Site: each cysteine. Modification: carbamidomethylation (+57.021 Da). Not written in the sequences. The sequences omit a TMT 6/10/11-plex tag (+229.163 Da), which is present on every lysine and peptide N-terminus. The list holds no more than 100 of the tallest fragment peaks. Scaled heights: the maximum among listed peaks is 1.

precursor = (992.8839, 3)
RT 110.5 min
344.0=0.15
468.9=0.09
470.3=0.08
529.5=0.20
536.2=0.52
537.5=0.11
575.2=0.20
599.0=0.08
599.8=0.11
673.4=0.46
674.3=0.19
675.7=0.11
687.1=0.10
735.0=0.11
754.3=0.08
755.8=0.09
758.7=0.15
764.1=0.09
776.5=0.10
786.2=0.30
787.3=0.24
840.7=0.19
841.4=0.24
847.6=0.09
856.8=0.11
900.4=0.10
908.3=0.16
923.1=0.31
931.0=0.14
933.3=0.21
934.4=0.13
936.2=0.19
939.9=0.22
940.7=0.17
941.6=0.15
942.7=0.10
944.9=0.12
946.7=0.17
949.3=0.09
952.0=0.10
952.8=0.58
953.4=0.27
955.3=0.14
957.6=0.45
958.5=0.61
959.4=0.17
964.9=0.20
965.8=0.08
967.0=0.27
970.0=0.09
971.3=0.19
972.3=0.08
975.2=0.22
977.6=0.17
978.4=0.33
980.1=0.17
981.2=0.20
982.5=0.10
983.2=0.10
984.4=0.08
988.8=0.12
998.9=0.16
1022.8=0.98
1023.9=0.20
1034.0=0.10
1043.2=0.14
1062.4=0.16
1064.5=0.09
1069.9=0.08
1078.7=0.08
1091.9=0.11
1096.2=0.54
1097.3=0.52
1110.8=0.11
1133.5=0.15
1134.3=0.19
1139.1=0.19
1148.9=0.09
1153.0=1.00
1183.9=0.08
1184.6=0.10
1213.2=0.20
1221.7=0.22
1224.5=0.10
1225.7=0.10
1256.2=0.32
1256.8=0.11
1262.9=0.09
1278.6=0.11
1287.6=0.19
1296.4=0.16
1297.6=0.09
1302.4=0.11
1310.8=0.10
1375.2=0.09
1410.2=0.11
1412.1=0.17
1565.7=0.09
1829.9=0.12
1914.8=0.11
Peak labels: y2 +CK = 536.2 | y3 +H = 673.4 | y4 +L = 786.2 | y5 +F = 933.3 | y6 +E = 1062.4 | y7 +A = 1133.5 | y8 +Y = 1296.4 | y10^2+ +TE = 764.1 | b6^2+ = 468.9 | b12^2+ = 776.5 | b13^2+ +E = 841.4 | b15 +YA = 1914.8 | b15^2+ = 958.5 | b16^2+ +E = 1022.8 | b17^2+ +F = 1096.2 | b18^2+ +L = 1153.0 | y3 M+1 = 674.3 | y5 M+1 = 934.4 | y8 M+1 = 1297.6
Top candidate: RPLVLQLVNSTTEYAEFLHCK
Assignment confidence: firm
Modifications: only the fixed ones
Formula: C129[13C]8H220N32[15N]2O37S
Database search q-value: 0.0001
Source protein: Dynamin-1 (Dnm1, P39053)
Protein's organism: Mus musculus
Order not shown by the fragments: R1-Q6, L7-T11, C20-K21

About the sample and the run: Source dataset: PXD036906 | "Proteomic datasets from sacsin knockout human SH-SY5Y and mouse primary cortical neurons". Sample organism: Mus musculus. Peptides were generated by digestion with trypsin. Fragmentation by CID. Low-resolution MS/MS; allow 0.5 m/z on fragment masses.